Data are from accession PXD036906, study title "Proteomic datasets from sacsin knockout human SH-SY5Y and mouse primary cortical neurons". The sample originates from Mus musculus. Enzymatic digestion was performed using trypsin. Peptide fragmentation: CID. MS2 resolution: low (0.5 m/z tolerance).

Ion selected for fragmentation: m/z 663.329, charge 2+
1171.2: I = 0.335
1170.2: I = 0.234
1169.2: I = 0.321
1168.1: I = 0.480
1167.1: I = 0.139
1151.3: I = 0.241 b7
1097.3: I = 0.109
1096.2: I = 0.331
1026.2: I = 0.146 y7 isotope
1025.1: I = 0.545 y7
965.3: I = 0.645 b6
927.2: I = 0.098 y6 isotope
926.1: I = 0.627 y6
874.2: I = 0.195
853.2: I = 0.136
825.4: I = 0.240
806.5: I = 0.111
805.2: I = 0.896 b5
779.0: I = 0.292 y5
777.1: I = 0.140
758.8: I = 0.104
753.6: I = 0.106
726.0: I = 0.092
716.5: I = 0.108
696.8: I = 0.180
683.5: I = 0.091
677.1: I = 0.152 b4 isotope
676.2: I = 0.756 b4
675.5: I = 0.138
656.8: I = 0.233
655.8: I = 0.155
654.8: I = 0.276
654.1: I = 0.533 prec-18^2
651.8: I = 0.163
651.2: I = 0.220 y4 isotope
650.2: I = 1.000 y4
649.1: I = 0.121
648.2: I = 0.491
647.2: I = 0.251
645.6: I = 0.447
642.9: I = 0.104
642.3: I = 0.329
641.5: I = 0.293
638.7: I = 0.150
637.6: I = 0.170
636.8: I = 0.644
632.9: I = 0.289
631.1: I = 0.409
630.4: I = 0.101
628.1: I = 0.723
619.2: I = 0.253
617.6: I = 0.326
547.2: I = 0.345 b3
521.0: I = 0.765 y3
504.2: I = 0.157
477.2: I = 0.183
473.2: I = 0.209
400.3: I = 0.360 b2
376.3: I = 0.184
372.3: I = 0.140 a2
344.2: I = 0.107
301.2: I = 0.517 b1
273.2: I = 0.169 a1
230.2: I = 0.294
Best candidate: [TMT6plex]-AVFEEC[Carbamidomethyl]WR
How sure: very high, 99%
Calculated monoisotopic mass: 1324.6437 Da; Intensity explained: 44%; Backbone bonds with an ion: 7 of 7; Protein match: Alsin (Als2, Q920R0); Species: Mus musculus; Stretches of unproven order: none